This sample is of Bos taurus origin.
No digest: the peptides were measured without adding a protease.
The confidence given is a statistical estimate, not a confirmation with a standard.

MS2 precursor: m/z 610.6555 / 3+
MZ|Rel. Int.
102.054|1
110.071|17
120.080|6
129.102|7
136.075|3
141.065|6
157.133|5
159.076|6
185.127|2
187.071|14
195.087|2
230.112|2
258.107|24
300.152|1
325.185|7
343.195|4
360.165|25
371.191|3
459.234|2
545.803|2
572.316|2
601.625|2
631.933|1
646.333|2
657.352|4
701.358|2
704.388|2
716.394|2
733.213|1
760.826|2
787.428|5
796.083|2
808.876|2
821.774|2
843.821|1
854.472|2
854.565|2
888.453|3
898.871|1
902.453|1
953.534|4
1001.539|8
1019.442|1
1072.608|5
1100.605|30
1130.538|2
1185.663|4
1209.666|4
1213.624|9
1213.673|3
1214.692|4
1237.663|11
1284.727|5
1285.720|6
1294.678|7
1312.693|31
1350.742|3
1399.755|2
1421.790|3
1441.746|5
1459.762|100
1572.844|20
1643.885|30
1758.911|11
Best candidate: ADAIFVQRDLELVHGF [99%]
Modified residues: none
Theoretical neutral mass: 1828.9472 Da
Mass error: -1.4 ppm
Bonds covered: 10 of 15
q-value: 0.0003
Organism: Bos taurus
Residues the ladder does not order: Q7-L10, H14-F16
Peak identities:
360.165,y(3)
459.234,y(4)
572.316,y(5)
701.358,y(6)
1213.624,y(10)
1312.693,y(11)
1459.762,y(12)
1572.844,y(13)
1643.885,y(14)
1758.911,y(15)
187.071,b(2)
258.107,b(3)
371.191,b(4)
1294.678,y(11)-H2O
1441.746,y(12)-H2O
159.076,a(2)
230.112,a(3)
343.195,a(4)
157.133,int AI-CO
185.127,int AI
195.087,int HG
300.152,int DAI
102.054,imm(E)
110.071,imm(H)
120.080,imm(F)